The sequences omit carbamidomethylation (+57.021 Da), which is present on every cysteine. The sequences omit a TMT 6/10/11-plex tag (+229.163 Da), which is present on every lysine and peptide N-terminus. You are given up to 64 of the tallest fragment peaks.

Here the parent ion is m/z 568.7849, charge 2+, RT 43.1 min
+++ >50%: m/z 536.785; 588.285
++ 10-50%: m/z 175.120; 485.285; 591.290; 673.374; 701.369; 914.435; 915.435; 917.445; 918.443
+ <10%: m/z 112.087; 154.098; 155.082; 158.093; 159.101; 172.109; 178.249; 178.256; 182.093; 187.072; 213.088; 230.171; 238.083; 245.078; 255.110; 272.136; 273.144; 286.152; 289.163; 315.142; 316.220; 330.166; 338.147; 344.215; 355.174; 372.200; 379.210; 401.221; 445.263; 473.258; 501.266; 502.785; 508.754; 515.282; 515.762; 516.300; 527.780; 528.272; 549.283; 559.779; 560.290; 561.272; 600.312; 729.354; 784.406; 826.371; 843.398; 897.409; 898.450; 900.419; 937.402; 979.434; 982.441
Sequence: NEDIM(ox)NR (very high, 99%)
Modified residues: oxidation on M5; Theoretical neutral mass: 1135.5495 Da; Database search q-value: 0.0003; Precursor neutral mass: 1135.555 Da; Residues the ladder does not order: none
Assigned peaks: 112.09 immonium R-NH3; 158.09 y1-NH3; 175.12 y1; 230.17 tag ion; 272.14 y2-NH3; 289.16 y2; 316.22 a1; 344.22 b1; 372.20 y3-CH4SO; 445.26 a2; 473.26 b2; 485.29 y4-CH4SO; 536.79 parent-CH4SO^2; 549.28 y4; 559.78 parent-H2O^2; 560.29 a3; 588.29 b3; 600.31 y5-CH4SO; 673.37 a4; 701.37 b4; 729.35 y6-CH4SO; 784.41 b5-CH4SO; 898.45 b6-CH4SO

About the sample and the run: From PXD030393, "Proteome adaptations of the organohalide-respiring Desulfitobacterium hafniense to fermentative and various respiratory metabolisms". Source species: Desulfitobacterium hafniense DCB-2. Sample conditions: strain: DCB-2; material: cells; extract: OFF-Gel peptide fraction; fraction: 01. The digesting enzyme was trypsin. MS instrument: Orbitrap Fusion Lumos | fragmentation: HCD.